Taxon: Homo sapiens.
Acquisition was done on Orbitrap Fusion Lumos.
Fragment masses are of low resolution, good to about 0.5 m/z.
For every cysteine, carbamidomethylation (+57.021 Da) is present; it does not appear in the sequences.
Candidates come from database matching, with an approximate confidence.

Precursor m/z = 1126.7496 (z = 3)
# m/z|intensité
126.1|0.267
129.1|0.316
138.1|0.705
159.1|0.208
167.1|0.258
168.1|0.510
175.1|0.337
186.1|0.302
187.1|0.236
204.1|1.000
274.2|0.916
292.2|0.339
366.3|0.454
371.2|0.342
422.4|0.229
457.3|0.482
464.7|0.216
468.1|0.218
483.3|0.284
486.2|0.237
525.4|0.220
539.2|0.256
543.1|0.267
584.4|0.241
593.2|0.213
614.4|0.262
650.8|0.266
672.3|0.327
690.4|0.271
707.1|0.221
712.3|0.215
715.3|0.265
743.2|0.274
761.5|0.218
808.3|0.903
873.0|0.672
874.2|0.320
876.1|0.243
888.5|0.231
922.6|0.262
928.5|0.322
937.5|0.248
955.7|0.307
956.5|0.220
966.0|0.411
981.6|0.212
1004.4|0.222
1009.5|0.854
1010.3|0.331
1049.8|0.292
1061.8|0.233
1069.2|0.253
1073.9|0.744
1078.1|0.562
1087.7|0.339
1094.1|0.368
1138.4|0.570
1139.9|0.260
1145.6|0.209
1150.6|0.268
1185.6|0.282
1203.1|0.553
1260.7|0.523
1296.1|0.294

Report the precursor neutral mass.
3377.227 Da, which is the difference m/z − 1.00728 multiplied by 3.

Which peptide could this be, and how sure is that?
DGES(+79.97)DGFADEEESGEEGEEDQEEGREPGAGR, 0.99

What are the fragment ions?
y1 at 175.1, a3 at 274.2, b4-H3PO4 at 371.2, y5 at 457.3, y9^2+ at 464.7, b5-H3PO4 at 486.2, b6-H3PO4 at 543.1, y11^2+ at 593.2, y12^2+ at 650.8, y13^2+ at 715.3, y15^2+ at 808.3, y16^2+ at 873.0, y9 at 928.5, y17^2+ at 937.5, y18^2+ at 966.0, y19^2+ at 1009.5, y20^2+ at 1073.9, precursor-H3PO4^3+ at 1094.1, y21^2+ at 1138.4, y11 at 1185.6, y22^2+ at 1203.1, y23^2+ at 1260.7, y24^2+ at 1296.1

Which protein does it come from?
Nestin (NES, P48681), residues 1406 to 1436.